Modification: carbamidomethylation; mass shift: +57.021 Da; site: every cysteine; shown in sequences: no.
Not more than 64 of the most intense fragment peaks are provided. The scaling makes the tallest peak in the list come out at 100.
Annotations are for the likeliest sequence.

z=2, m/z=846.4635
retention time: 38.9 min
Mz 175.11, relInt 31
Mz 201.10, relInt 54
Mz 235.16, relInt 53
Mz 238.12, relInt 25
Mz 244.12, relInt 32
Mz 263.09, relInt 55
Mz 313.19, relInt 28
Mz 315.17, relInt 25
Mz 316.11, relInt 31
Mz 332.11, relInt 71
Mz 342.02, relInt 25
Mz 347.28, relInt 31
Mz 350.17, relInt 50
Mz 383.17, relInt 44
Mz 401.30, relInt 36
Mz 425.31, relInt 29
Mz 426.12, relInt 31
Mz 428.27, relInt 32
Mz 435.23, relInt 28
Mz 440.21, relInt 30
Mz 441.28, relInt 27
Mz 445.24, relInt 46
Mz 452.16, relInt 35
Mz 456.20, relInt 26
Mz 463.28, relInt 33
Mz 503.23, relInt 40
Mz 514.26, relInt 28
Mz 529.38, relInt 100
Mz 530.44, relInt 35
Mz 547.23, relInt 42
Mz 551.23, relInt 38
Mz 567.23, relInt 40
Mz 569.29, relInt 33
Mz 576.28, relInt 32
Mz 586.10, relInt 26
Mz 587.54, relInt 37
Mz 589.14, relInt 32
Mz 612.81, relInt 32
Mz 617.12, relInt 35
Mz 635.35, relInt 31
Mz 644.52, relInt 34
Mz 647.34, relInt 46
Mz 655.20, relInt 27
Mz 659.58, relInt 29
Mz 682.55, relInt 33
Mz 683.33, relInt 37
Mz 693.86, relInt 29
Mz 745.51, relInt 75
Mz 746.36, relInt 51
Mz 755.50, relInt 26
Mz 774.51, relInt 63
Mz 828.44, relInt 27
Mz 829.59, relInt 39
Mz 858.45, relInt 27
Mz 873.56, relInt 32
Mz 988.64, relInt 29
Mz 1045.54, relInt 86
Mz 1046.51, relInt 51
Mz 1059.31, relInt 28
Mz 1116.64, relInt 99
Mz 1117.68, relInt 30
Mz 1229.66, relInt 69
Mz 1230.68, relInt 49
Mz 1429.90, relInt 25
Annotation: 347.28 (y3 +SIK); 547.23 (y5 +EA); 774.51 (y8 +GAV); 873.56 (y9 +V); 988.64 (y10 +D); 1045.54 (y11 +G); 1116.64 (y12 +A); 1229.66 (y13 +I); 1429.90 (y15 +SI); 263.09 (b2 +YV); 350.17 (b3 +S); 463.28 (b4 +I); 576.28 (b5 +I); 647.34 (b6 +A); 514.26 (y11-18^2+); 332.11 (b3-18); 445.24 (b4-18); 235.16 (a2); 435.23 (a4); 1117.68 (y12 M+1); 1230.68 (y13 M+1)
Peptide: YVSIIAGDVGAVEASIK
P(correct): 0.99
Other contenders: none found
Precursor error: -1.0 ppm; Bond coverage: 10 of 16; Residues the ladder does not order: Y1-V2, G10-V12, E13-A14, S15-K17

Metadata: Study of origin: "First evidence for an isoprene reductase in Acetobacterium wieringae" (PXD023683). An anaerobic enrichment culture dominated by Acetobacterium wieringae (with a minor Comamonas sp.) was grown on H2/bicarbonate with or without isoprene to find proteins involved in isoprene reduction to methylbutene. Label-free comparative metaproteomics of replicate cultures from both conditions was combined with metagenome-assembled genomes. Conditions of this sample: organism: enrichment culture (Acetobacterium wieringae and Comamonas sp.); material: cells; medium: H2/bicarbonate minimal medium; treatment: isoprene; time: 10 days. The digesting enzyme was trypsin. Which instrument and fragmentation? Orbitrap Fusion Lumos and HCD. Expect fragment mass errors of up to 0.5 m/z.